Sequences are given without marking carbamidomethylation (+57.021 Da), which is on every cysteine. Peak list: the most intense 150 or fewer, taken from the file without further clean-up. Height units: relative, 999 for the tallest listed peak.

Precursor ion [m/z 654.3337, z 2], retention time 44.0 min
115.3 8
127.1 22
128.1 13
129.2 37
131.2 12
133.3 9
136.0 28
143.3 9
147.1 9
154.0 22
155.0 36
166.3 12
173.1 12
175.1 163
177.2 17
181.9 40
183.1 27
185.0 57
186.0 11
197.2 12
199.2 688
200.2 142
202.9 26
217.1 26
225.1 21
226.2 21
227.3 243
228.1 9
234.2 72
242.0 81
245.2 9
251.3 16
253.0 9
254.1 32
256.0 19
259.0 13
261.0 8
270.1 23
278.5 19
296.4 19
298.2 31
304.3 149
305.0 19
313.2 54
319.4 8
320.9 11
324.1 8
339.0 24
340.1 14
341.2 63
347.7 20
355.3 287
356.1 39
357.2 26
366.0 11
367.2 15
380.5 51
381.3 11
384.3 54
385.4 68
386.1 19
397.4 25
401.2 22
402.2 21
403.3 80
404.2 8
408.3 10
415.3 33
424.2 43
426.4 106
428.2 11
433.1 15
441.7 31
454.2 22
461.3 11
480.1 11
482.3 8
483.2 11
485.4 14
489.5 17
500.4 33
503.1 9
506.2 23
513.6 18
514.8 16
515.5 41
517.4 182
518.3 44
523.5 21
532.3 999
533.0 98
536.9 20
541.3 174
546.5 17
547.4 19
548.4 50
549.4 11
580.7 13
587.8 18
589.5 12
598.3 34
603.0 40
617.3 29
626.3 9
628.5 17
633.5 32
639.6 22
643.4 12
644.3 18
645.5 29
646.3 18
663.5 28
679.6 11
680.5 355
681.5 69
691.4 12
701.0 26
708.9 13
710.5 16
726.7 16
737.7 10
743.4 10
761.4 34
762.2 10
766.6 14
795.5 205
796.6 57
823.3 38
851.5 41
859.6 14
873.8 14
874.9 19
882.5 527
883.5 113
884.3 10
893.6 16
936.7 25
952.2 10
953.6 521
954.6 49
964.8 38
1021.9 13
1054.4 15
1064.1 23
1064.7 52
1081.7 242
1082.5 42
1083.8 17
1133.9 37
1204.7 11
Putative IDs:
#1 LLQASDYNVER: 0.99
Mods: none; Calculated monoisotopic mass: 1306.6517 Da; Backbone bonds with an ion: 9 of 10; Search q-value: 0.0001; Species: Methylorubrum extorquens; Order taken from the database: none
Fragment assignments:
ion	m/z
y1	175.1
y2	304.3
y3	403.3
y4	517.4
y5	680.5
y6	795.5
y7	882.5
y8	953.6
y9	1081.7
y9++	541.3
b2	227.3
b3	355.3
b4	426.4
y3-H2O	385.4
y4-NH3	500.4
y5-NH3	663.5
y9-H2O++	532.3
a2	199.2
b3 isotope	356.1
y3 isotope	404.2
y4 isotope	518.3
y5 isotope	681.5
y6 isotope	796.6
y7 isotope	883.5
y8 isotope	954.6
y9 isotope	1082.5

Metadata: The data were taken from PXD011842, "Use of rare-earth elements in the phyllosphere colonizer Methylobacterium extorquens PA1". Biological source: Methylorubrum extorquens PA1. Experimental condition: strain: PA1; material: bacterial cells. Cleavage enzyme: trypsin. Instrument: Orbitrap Fusion, HCD. MS2 resolution: low (0.5 m/z tolerance).